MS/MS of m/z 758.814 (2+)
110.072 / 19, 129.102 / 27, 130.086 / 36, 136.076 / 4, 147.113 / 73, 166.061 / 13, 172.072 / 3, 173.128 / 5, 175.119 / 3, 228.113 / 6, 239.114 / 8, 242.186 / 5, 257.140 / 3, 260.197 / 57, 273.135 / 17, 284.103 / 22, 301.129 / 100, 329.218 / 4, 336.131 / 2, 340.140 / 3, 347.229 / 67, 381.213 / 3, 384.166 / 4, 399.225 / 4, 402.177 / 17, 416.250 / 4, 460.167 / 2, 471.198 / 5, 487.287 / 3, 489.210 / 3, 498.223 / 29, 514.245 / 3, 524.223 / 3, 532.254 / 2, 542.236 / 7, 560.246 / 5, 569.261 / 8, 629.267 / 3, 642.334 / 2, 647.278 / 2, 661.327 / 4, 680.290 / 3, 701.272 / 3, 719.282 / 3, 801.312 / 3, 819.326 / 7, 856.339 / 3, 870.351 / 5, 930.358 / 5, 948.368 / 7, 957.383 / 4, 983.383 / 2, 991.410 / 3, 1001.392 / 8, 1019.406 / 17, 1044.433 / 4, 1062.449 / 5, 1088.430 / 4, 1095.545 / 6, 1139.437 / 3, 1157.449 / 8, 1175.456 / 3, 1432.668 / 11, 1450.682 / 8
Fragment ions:
y1: 147.113
y2: 260.197
y3: 347.229
y4: 498.223
y5: 569.261
y8: 870.351
y9: 957.383
b2: 301.129
b3: 402.177
b4: 489.210
b5: 560.246
b6: 647.278
b8: 819.326
b9: 948.368
b10: 1019.406
y1-H2O: 129.102
y1-NH3: 130.086
y2-H2O: 242.186
y3-H2O: 329.218
y6-H2O: 680.290
b3-H2O: 384.166
b4-H2O: 471.198
b5-H2O: 542.236
b6-H2O: 629.267
b8-H2O: 801.312
b9-H2O: 930.358
b10-H2O: 1001.392
a2: 273.135
a5: 532.254
a10: 991.410
internal HT: 239.114
imm(H): 110.072
imm(Y): 136.076
Peptide call: YHTSASGDEAC[+47.9847]SLK (prob. 0.90)
Mods: trioxidation on C11; Elemental formula: C60H93N17O27S; Monoisotopic mass: 1515.6148 Da; Neutral mass: 1515.613 Da; Order not shown by the fragments: Y1-H2, G7-D8

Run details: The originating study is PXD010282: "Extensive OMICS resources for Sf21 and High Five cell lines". Organisms in this study: Spodoptera frugiperda and Trichoplusia ni. Sample details: strain: Sf21; material: cells; extract: tryptic peptides, high pH reversed-phase prefractionated; method: MaxQuant Andromeda peak list, HCD FTMS. The protease here was trypsin. Fragments with a clear isotope pattern were recalculated as singly charged ions.